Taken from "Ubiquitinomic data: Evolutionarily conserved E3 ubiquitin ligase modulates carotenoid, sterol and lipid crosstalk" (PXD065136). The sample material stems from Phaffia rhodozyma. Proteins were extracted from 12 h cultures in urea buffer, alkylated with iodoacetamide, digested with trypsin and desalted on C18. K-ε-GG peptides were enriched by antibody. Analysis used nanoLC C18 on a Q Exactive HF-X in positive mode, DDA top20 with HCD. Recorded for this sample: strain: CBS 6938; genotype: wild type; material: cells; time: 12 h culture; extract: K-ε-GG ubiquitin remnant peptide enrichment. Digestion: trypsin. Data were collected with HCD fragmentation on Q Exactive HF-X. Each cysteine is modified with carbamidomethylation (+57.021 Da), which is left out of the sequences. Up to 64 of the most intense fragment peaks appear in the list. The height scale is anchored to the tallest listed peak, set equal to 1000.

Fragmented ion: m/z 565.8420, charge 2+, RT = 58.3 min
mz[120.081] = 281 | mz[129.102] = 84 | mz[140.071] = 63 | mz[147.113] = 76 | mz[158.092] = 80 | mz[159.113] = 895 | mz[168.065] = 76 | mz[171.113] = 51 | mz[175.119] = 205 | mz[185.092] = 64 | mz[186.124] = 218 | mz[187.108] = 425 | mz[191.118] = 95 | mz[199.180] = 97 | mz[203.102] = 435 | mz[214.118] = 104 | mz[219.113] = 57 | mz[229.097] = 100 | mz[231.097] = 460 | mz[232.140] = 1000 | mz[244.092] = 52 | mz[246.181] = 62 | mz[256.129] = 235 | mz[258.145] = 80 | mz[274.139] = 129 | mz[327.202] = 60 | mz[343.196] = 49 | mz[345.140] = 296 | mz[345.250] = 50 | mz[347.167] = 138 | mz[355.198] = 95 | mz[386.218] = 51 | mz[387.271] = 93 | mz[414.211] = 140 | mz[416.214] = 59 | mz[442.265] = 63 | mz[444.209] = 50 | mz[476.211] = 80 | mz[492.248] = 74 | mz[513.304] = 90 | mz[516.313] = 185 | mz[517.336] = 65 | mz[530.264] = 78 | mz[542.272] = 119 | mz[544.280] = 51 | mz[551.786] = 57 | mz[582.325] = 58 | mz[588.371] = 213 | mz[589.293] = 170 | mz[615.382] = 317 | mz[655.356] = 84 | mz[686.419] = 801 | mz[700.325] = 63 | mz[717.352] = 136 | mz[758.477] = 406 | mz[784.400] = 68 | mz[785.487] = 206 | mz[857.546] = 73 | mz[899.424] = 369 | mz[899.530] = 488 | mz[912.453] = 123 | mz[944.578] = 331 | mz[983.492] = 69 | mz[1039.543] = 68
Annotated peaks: y1 = 147.113, y2 = 246.181, y3 = 345.250, y5 = 517.336, y6 = 588.371, y8 = 758.477, y9 = 857.546, y10 = 944.578, b2 = 187.108, b3 = 274.139, y1-H2O = 129.102, b3-H2O = 256.129, b4-H2O = 355.198, a2 = 159.113, internal SVA = 258.145, internal AVAT = 343.196
Rank 1: SVSVAVATAVVK 0.99
Calculated mass: 1129.6707 Da
Share of listed intensity explained: 29%
Bond coverage: 8 of 11
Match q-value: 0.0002
From protein: Malic enzyme (A0A0F7SWB5)
Residues: 574-585
Species: Phaffia rhodozyma
Probably mixed in: TENVAVELVR, charge 2, m/z 565.31; its peaks: y1 = 175.119, b2 = 231.097, b3 = 345.140, y3 = 387.271, b4 = 444.209, y4 = 516.313, y5 = 615.382, y6 = 686.419, y7 = 785.487, y8 = 899.530